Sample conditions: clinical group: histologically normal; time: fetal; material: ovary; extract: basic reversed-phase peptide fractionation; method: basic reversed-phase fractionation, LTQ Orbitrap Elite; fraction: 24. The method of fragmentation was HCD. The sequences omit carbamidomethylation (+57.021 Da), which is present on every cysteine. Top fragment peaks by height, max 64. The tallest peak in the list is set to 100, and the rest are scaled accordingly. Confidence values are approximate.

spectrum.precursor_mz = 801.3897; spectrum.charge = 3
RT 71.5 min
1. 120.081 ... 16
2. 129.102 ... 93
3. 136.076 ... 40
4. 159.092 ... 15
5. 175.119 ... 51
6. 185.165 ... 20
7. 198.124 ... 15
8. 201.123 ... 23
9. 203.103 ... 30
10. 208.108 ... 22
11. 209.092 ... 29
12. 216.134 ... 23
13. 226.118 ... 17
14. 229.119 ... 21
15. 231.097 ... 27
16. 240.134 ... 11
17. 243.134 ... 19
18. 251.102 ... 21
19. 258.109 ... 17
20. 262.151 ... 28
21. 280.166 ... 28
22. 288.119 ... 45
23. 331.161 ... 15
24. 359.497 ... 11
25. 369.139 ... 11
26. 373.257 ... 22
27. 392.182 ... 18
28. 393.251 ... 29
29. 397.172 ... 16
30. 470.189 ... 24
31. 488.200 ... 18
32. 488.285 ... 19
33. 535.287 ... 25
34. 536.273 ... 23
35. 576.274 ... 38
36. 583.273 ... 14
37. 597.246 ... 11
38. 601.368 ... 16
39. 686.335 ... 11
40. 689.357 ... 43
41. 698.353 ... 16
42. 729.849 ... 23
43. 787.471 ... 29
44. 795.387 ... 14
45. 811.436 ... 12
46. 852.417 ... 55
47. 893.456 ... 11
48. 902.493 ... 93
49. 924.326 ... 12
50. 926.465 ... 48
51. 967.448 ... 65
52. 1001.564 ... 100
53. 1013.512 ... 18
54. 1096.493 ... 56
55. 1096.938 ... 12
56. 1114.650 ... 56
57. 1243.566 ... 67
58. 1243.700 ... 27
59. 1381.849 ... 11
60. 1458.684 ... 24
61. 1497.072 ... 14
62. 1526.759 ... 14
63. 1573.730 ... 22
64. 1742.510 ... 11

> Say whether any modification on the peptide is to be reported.
No reportable modification.

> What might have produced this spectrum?
QPVIDYIDSKFEDYLNAESR - 0.99

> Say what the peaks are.
y10 (1243.566) | y8 (967.448) | y9 (1096.493) | y7 (852.417) | y1 (175.119) | b8-H2O (926.465) | AES internal (288.119) | y6 (689.357) | imm(Y) (136.076) | y5 (576.274) | b2-NH3 (209.092) | y2 (262.151) | b5-H2O (535.287) | y12 (1458.684) | y12++ (729.849) | b5-NH3 (536.273) | ID-CO internal (201.123) | SK internal (216.134) | b2-H2O (208.108) | y13 (1573.730) | ID internal (229.119) | IDY internal (392.182) | b2 (226.118) | b6-H2O (698.353) | imm(F) (120.081) | DSK internal (331.161) | a2 (198.124) | parent-H2O+++ (795.387) | b7-H2O (811.436) | y11++ (686.335)

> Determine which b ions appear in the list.
b2.